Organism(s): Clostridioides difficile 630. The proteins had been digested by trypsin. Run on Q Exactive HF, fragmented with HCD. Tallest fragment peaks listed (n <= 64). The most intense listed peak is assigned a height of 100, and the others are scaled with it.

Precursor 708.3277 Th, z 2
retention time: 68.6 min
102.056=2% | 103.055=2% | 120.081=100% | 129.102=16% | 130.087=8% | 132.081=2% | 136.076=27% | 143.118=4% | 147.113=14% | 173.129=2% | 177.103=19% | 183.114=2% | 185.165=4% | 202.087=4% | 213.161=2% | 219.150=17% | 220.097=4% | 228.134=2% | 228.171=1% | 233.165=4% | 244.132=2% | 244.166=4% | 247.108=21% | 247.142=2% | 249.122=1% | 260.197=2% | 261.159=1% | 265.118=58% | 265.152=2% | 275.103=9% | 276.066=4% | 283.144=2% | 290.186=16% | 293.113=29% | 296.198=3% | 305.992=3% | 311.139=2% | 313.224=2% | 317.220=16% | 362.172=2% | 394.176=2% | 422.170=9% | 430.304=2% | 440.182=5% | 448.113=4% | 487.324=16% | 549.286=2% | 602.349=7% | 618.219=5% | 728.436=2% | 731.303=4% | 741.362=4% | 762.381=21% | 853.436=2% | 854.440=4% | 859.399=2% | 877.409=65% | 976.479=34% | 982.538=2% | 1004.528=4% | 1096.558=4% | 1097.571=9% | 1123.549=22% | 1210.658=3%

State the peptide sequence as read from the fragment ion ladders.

Precursor m/z 708.3277, charge 2+, neutral mass 1414.641 Da.

The y ladder begins at 19.018 (water plus a proton) and is read from the C-terminus:
y1 147.113: +128.095 = K
y2 260.197: +113.084 = L/I
y3 317.220: +57.023 = G
y4 430.304: +113.084 = L/I
y5 487.324: +57.020 = G
y6 602.349: +115.025 = D
y7 762.381: +160.032 = C(+57.02)
y8 877.409: +115.028 = D
y9 976.479: +99.070 = V
y10 1123.549: +147.070 = F
The gap from the last y ion to the whole peptide (MH+) is 292.10, which corresponds to a gap that may be E + Y (this step gives no order)

Stepping through the b ions from the N-terminus, beginning from a proton (1.007):
b2 293.113: +292.106 = a gap that may be E + Y (this step gives no order)
b3 440.182: +147.069 = F

Result: <292.106>FVDC[Carbamidomethyl]DGLGLK, incomplete where a mass is shown. Mass does not tell L from I, so L stands for either.

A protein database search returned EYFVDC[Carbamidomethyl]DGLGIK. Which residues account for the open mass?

292.106 Da is EY, whose residues add up to 292.106.
Its calculated mass is 1414.644 Da, and the precursor gives 1414.641.

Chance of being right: 99%
Peak assignments: immonium F 120.081, y8 877.409, a2 265.118, y9 976.479, b2 293.113, immonium Y 136.076, y10 1123.549, y7 762.381, FV-CO internal 219.150, y3 317.220, y1-H2O 129.102, y5 487.324, y1 147.113, b2-H2O 275.103, b3-H2O 422.170, y1-NH3 130.087, y6 602.349, b3 440.182, DC[Carbamidomethyl]DG internal 448.113, DC[Carbamidomethyl] internal 276.066, GLG internal 228.134, a1 102.056, y8-H2O 859.399, FV internal 247.142, y4 430.304, y2 260.197, FVD internal 362.172, YF-CO internal 283.144, YF internal 311.139